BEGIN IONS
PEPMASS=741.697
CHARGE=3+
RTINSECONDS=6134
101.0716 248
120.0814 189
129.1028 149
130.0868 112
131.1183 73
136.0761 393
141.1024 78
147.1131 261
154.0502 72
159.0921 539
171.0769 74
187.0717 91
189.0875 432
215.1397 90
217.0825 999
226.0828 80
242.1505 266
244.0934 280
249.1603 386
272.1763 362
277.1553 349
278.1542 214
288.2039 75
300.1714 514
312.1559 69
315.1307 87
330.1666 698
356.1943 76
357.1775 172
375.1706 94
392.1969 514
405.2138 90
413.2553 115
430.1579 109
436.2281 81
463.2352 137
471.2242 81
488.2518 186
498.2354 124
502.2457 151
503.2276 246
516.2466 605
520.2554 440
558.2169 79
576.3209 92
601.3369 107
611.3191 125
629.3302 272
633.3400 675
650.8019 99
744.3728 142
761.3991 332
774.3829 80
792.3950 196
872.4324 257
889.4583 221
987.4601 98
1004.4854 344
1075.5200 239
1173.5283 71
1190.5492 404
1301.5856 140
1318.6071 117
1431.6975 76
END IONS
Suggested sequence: SELWIYLQDADQQLQNMK
Confidence: very high, 99%
Modified residues: none
Bonds covered: 16 of 17
From protein: Nesprin-1 (SYNE1, Q8NF91)
Organism: Homo sapiens
Order not fixed by the main ion series: S1-E2
Annotated peaks: 101.0716 (immonium Q), 129.1028 (y1-H2O), 130.0868 (y1-NH3), 136.0761 (immonium Y), 147.1131 (y1), 159.0921 (immonium W), 187.0717 (internal DA), 189.0875 (a2), 217.0825 (b2), 242.1505 (internal LQ), 244.0934 (internal QD), 249.1603 (internal IY-CO), 272.1763 (internal LW-CO), 277.1553 (internal IY), 278.1542 (y2), 300.1714 (internal LW), 312.1559 (b3-H2O), 315.1307 (internal QDA), 330.1666 (b3), 356.1943 (internal LQN), 357.1775 (internal LQD), 375.1706 (y3-NH3), 392.1969 (y3), 405.2138 (internal YLQ), 413.2553 (internal LWI), 430.1579 (internal QDAD), 463.2352 (internal WIY), 488.2518 (a4), 498.2354 (b4-H2O), 502.2457 (y4-H2O), 503.2276 (y4-NH3), 516.2466 (b4), 520.2554 (y4), 576.3209 (internal LWIY), 601.3369 (a5), 611.3191 (b5-H2O), 629.3302 (b5), 633.3400 (y5), 650.8019 (y11-H2O²⁺), 744.3728 (y6-NH3), 761.3991 (y6), 774.3829 (b6-H2O), 792.3950 (b6), 872.4324 (y7-NH3), 889.4583 (y7), 987.4601 (y8-NH3), 1004.4854 (y8), 1075.5200 (y9), 1173.5283 (y10-NH3), 1190.5492 (y10), 1301.5856 (y11-NH3), 1318.6071 (y11), 1431.6975 (y12)

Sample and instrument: The material is from Homo sapiens. Experimental condition: material: kidney tissue; method: LC-MS/MS, Q Exactive HF. Enzymatic digestion was performed using trypsin. The data were collected using HCD fragmentation.